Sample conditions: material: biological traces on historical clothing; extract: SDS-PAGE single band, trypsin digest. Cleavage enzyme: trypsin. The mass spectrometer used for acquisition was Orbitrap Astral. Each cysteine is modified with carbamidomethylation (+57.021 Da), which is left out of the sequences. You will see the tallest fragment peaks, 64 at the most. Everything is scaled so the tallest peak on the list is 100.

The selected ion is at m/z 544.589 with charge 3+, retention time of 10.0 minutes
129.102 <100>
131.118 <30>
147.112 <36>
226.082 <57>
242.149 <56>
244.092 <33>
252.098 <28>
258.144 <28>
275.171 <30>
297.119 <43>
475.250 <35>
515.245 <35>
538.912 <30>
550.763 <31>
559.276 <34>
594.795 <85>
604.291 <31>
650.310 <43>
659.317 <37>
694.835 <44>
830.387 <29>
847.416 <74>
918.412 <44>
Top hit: ENAEAAKDQAEAEQK, 99%
Monoisotopic mass: 1630.7435 Da
Matched intensity: 78%
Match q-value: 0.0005
Measured neutral mass: 1630.745 Da
Order taken from the database: E1-N2, A6-K7, D8-A10, A12-E13
Ion assignments:
147.112	y1+
275.171	y2+
475.250	y4+
604.291	y5+
918.412	y8+
559.276	y10++
594.795	y11++
659.317	y12++
694.835	y13++
244.092	b2+
129.102	y1-H2O+
258.144	y2-NH3+
515.245	y9-NH3++
550.763	y10-NH3++
650.310	y12-H2O++
226.082	b2-H2O+
297.119	b3-H2O+
538.912	precursor-NH3+++